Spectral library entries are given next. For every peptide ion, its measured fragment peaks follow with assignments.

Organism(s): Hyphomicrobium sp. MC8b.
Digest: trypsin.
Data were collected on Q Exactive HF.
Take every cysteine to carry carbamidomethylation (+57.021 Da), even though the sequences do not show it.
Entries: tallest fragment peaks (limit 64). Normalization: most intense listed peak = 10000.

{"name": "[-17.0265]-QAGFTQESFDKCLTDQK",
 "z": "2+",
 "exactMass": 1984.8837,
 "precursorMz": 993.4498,
 "msms": [[158.622, 1102], [177.102, 3999, "int. GF-CO"], [205.099, 1256, "int. GF"], [230.114, 1993, "int. TQ"], [239.151, 1274], [240.134, 1630], [241.080, 1451], [257.161, 6987, "y2-H2O"], [258.144, 7339, "y2-NH3"], [275.172, 6401, "y2"], [288.133, 1794], [359.172, 10000, "a4"], [387.165, 5581, "b4"], [390.197, 1307, "y3"], [470.203, 7852, "b5-H2O"], [488.215, 7778, "b5"], [491.245, 4968, "y4"], [598.264, 2241, "b6-H2O"], [741.339, 1228, "y12-NH3++"], [745.307, 1416, "b7"], [764.362, 3921, "y6"], [892.452, 1835, "y7"], [1007.489, 1575, "y8"], [1241.569, 4343, "y10"], [1481.651, 1853, "y12-NH3"]]}
ID confidence: almost certain, 99%

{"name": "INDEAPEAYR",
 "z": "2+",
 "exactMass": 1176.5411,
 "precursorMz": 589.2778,
 "msms": [[84.045, 241, "imm. E-H2O"], [84.081, 1956], [86.097, 10000, "imm. L/I"], [101.071, 565], [102.055, 321, "imm. E"], [110.072, 1566], [112.087, 270, "imm. R-NH3"], [115.087, 213], [120.081, 1383], [129.102, 2876], [136.076, 3918, "imm. Y"], [141.102, 339], [147.113, 678], [157.133, 276], [158.092, 612, "y1-NH3"], [159.091, 311], [175.119, 2920, "y1"], [183.113, 1205], [200.139, 749, "a2"], [207.111, 234], [211.107, 753, "b2-NH3"], [212.944, 723], [219.148, 271], [227.103, 986, "int. PE"], [228.134, 1046, "b2"], [230.077, 1686, "int. ND"], [240.134, 208], [242.149, 228], [245.075, 568, "int. DE"], [246.155, 280], [298.140, 1243, "int. EAP"], [315.165, 214, "a3"], [316.115, 299, "int. DEA"], [318.161, 330, "y5++"], [321.154, 308, "y2-NH3"], [326.132, 434, "b3-NH3"], [338.180, 235, "y2"], [342.090, 253], [343.160, 644, "b3"], [359.119, 845, "int. NDE"], [359.202, 226], [369.179, 201, "int. APEA"], [409.169, 364], [409.219, 1699, "y3"], [427.180, 331, "int. EAPE"], [433.209, 213], [461.203, 228, "int. PEAY"], [572.320, 264], [615.341, 220], [618.288, 724, "y5-NH3"], [628.863, 735], [635.314, 5562, "y5"], [664.384, 303], [688.344, 205, "y6-H2O"], [706.351, 3250, "y6"], [715.403, 303], [817.384, 232, "y7-H2O"], [835.396, 1660, "y7"], [898.482, 328], [899.473, 212], [950.419, 2004, "y8"], [951.407, 595], [1047.427, 271, "y9-NH3"], [1064.471, 966, "y9"]]}
ID confidence: almost certain, 99%

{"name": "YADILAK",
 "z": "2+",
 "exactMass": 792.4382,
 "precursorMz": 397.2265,
 "msms": [[84.081, 477, "imm. K-NH3"], [86.097, 2106, "imm. L/I"], [91.055, 397], [119.049, 704], [129.102, 862, "y1-H2O"], [130.086, 576, "y1-NH3"], [136.076, 10000, "imm. Y"], [147.044, 487], [147.113, 999, "y1"], [162.092, 106], [185.129, 196, "int. LA"], [200.140, 224, "y2-H2O"], [201.123, 696, "y2-NH3"], [207.113, 1887, "a2"], [212.931, 248], [218.150, 1533, "y2"], [229.118, 864, "int. DI"], [235.108, 200, "b2"], [300.155, 1087, "int. ADI"], [331.234, 705, "y3"], [342.202, 467, "int. DIL"], [343.199, 101], [350.135, 238, "b3"], [371.193, 212], [413.239, 334, "int. ADIL"], [444.317, 282, "y4"], [559.343, 413, "y5"], [630.382, 411, "y6"]]}
ID confidence: almost certain, 99%

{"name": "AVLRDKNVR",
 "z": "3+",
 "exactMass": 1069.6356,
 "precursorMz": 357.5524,
 "msms": [[77.990, 273], [84.081, 2986, "imm. K-NH3"], [86.097, 4114, "imm. L/I"], [87.056, 336, "imm. N"], [91.058, 2744], [93.055, 288], [97.361, 282], [112.087, 1437, "imm. R-NH3"], [113.072, 437], [115.087, 1835], [116.071, 603], [129.102, 2820], [142.098, 352], [143.118, 10000, "a2"], [156.114, 397], [158.092, 1036, "y1-NH3"], [159.113, 309], [171.113, 1014, "b2"], [175.119, 7197, "y1"], [185.165, 1094], [186.124, 360], [213.653, 598], [228.170, 320], [253.166, 1722], [257.160, 443, "y2-NH3"], [270.193, 352, "int. LR"], [270.974, 338], [274.189, 1409, "y2"], [285.010, 625], [286.009, 510], [287.006, 3916], [288.203, 401], [349.720, 585], [371.204, 398, "y3-NH3"], [377.202, 348], [385.222, 552, "y6-H2O++"], [385.718, 344, "y6-NH3++"], [386.217, 485], [388.230, 1433, "y3"], [394.225, 374, "y6++"], [394.731, 417], [433.750, 538], [441.769, 387, "y7-H2O++"], [442.261, 2046, "y7-NH3++"], [450.773, 6313, "y7++"], [484.287, 338, "int. VLRD"], [491.792, 500, "y8-NH3++"], [500.305, 2791, "y8++"], [513.316, 556, "int. LRDK"], [516.324, 2330, "y4"], [614.326, 496, "y5-NH3"], [627.357, 473], [631.349, 2354, "y5"], [698.430, 1026], [709.395, 357], [726.418, 463], [743.452, 418], [770.421, 531, "y6-NH3"], [797.502, 508]]}
ID confidence: almost certain, 99%

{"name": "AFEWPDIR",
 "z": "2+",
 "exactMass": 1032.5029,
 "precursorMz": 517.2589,
 "msms": [[86.097, 547, "imm. L/I"], [102.055, 375, "imm. E"], [102.092, 110], [115.087, 100], [120.081, 7505, "imm. F"], [130.065, 440], [156.113, 106], [157.061, 384], [158.092, 151, "y1-NH3"], [159.091, 2034, "imm. W"], [170.060, 303], [175.119, 1779, "y1"], [187.085, 150], [191.118, 6689, "a2"], [213.087, 664, "int. PD"], [219.112, 2708, "b2"], [249.123, 369, "int. FE-CO"], [250.644, 552, "y4++"], [253.167, 113], [270.123, 620], [271.177, 576, "y2-NH3"], [277.118, 354, "int. FE"], [280.107, 108], [288.132, 267], [288.202, 10000, "y2"], [298.118, 138], [326.171, 149, "int. PDI"], [348.154, 358, "b3"], [382.140, 125], [386.203, 126, "y3-NH3"], [403.229, 476, "y3"], [483.253, 729, "y4-NH3"], [500.282, 2219, "y4"], [686.361, 1621, "y5"], [797.391, 257, "y6-H2O"], [815.406, 916, "y6"]]}
ID confidence: almost certain, 99%

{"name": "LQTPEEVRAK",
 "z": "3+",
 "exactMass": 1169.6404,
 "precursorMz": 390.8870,
 "msms": [[83.061, 157], [84.045, 536, "imm. E-H2O"], [84.081, 629, "imm. K-NH3"], [86.097, 7480, "imm. L/I"], [88.040, 158], [101.071, 149, "imm. Q"], [102.055, 402, "imm. E"], [110.071, 1582], [127.086, 691], [129.102, 684, "y1-H2O"], [130.086, 171, "y1-NH3"], [131.118, 995], [136.076, 1105], [140.071, 434], [142.086, 496], [143.118, 279], [147.113, 517, "y1"], [149.023, 10000], [156.077, 461], [158.092, 414], [167.034, 1696], [169.097, 320], [171.113, 674], [173.128, 548], [175.119, 1193], [184.108, 451], [185.092, 326], [187.107, 5356], [196.144, 554], [197.129, 681], [199.107, 740], [201.124, 164, "y2-NH3"], [208.097, 171], [212.103, 150], [214.061, 149], [214.155, 177, "a2"], [215.101, 755], [225.124, 429, "b2-NH3"], [227.103, 157], [230.113, 147], [232.140, 330], [242.150, 421, "b2"], [251.150, 735], [264.135, 169], [266.161, 640], [284.171, 976], [303.177, 1202], [345.225, 148], [393.261, 339], [397.257, 406], [409.221, 313], [414.732, 648, "y7++"], [418.204, 359], [421.255, 305], [473.320, 851, "y4"], [538.262, 497], [567.364, 745], [581.268, 394], [602.360, 921, "y5"], [668.299, 1005], [700.358, 314], [713.392, 364, "y6-H2O"], [731.405, 1227, "y6"], [828.460, 623, "y7"]]}
ID confidence: almost certain, 99%